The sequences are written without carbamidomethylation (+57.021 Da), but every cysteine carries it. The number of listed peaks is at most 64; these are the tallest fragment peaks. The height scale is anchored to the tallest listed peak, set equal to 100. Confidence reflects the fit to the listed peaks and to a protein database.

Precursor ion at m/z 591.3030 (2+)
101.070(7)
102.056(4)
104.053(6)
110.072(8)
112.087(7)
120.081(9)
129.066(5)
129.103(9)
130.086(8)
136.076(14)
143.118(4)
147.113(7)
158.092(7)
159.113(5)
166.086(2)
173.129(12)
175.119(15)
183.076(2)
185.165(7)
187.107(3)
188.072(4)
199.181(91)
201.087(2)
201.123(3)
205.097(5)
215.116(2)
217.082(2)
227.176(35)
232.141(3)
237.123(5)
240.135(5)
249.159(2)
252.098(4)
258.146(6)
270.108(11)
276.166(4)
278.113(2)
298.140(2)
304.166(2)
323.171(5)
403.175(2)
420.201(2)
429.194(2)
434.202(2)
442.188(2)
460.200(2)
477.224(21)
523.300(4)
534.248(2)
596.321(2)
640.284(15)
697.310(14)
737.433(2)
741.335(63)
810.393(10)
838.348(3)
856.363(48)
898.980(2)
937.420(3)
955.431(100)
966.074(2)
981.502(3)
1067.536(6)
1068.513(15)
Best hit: IIVDTYGGMGR
Reliability: 0.99
Formula: C51H84N14O16S
Matched intensity: 69%
Order not shown by the fragments: G8-M9
Peak labels:
y_1: 175.119
y_2: 232.141
y_4: 420.201
y_5: 477.224
y_6: 640.284
y_7: 741.335
y_8: 856.363
y_9: 955.431
y_10: 1068.513
b_2: 227.176
y_1-NH3: 158.092
y_2-NH3: 215.116
y_4-NH3: 403.175
y_5-NH3: 460.200
y_8-H2O: 838.348
y_9-H2O: 937.420
a_2: 199.181
int. DT: 217.082
int. YGG: 278.113
Imm-M: 104.053
Imm-R-NH3: 112.087
Imm-Y: 136.076

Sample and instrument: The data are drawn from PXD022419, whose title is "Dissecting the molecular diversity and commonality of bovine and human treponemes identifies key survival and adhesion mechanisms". Sample conditions: organism: Treponema pedis; material: cell pellet. Digested with trypsin. Run on Q Exactive.